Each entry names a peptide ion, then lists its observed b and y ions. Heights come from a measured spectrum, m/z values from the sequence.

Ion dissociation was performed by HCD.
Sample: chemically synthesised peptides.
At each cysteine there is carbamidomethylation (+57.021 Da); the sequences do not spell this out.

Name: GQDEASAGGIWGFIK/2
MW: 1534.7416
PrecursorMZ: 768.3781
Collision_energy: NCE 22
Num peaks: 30
147.113 21 y_1
186.087 35 b_2
260.197 20 y_2
301.114 24 b_3
407.265 9 y_3
430.157 23 b_4
464.287 35 y_4
501.194 35 b_5
553.803 1 y_11++
588.226 19 b_6
618.325 2 y_12++
650.366 40 y_5
659.263 32 b_7
675.838 10 y_13++
716.285 9 b_8
739.867 2 y_14++
763.450 9 y_6
773.306 5 b_9
820.472 26 y_7
877.493 100 y_8
886.390 17 b_10
948.530 53 y_9
1035.562 94 y_10
1072.469 13 b_11
1106.599 48 y_11
1129.491 3 b_12
1235.642 16 y_12
1276.559 9 b_13
1350.669 36 y_13
1389.643 13 b_14

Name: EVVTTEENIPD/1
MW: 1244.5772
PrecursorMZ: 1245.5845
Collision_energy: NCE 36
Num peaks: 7
229.118 95 b_2
231.098 100 y_2
328.187 37 b_3
429.234 16 b_4
587.267 15 y_5
659.325 11 b_6
788.367 9 b_7

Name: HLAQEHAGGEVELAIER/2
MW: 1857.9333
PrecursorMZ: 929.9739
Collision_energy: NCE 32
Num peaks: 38
175.119 51 y_1
251.150 97 b_2
322.187 26 b_3
417.246 12 y_3
450.246 28 b_4
488.283 15 y_4
565.273 4 b_11++
579.289 44 b_5
601.367 25 y_5
629.794 17 b_12++
640.833 26 y_12++
686.336 11 b_13++
705.355 9 y_13++
716.347 32 b_6
721.855 11 b_14++
730.409 15 y_6
769.384 12 y_14++
787.385 37 b_7
804.902 100 y_15++
829.478 21 y_7
844.406 8 b_8
861.444 38 y_16++
901.427 5 b_9
958.520 4 y_8
1015.542 18 y_9
1030.470 9 b_10
1072.563 100 y_10
1129.538 5 b_11
1143.600 83 y_11
1258.581 10 b_12
1280.659 76 y_12
1371.665 4 b_13
1409.702 34 y_13
1442.702 6 b_14
1537.760 25 y_14
1555.786 4 b_15
1608.798 50 y_15
1684.829 3 b_16